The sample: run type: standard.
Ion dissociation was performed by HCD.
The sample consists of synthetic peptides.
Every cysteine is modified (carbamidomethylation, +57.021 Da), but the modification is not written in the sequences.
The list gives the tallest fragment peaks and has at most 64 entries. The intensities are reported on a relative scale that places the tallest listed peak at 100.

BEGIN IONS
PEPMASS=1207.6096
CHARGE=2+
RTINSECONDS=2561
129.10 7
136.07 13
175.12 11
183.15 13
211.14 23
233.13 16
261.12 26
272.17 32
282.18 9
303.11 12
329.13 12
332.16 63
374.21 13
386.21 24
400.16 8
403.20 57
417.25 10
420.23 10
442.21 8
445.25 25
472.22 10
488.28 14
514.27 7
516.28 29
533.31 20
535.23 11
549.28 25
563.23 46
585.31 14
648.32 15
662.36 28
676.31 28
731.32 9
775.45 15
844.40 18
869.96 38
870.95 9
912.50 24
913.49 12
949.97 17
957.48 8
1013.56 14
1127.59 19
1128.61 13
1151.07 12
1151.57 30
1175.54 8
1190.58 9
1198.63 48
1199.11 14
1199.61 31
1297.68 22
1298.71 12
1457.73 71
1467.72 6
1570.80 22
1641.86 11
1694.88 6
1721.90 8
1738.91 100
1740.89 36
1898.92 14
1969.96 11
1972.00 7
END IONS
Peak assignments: 175.12 is y1+ +R | 272.17 is y2+ +P | 386.21 is y3+ +N | 549.28 is y4+ +Y | 662.36 is y5+ +L | 775.45 is y6+ +L | 912.50 is y7+ +H | 1013.56 is y8+ +T | 1127.59 is y9+ +N | 1198.63 is y10+ +A | 1297.68 is y11+ +V | 1457.73 is y12+ +C | 1570.80 is y13+ +I | 1641.86 is y14+ +A | 1738.91 is y15+ +P | 869.96 is y15++ | 1898.92 is y16+ +C | 949.97 is y16++ | 1969.96 is y17+ +A | 1151.07 is y20++ +PYA | 211.14 is b2+ +IP | 374.21 is b3+ +Y | 445.25 is b4+ +A | 516.28 is b5+ +A | 676.31 is b6+ +C | 844.40 is b8+ +PA | 957.48 is b9+ +I | 1721.90 is y15-NH3+ | 183.15 is a2+ | 417.25 is a4+ | 488.28 is a5+ | 648.32 is a6+ | 1199.11 is prec-NH3++ | 233.13 is internal PY-CO | 261.12 is internal PY | 282.18 is internal PAI | 303.11 is internal AAC | 329.13 is internal ACP | 332.16 is internal PYA | 400.16 is internal AACP | 403.20 is internal PYAA | 442.21 is internal CPAI | 563.23 is internal PYAAC | 136.07 is Y immonium | 1151.57 is y20++ iso1 | 1199.61 is prec-NH3++ iso1
Leading candidate: IPYAACPAICVANTHLLYNPR
Posterior probability: 99%
Mods: only the fixed ones
Formula: C108H168N30O29S2
Calculated monoisotopic mass: 2413.2035 Da
Error: +0.5 ppm
Residues whose order the peaks leave open: none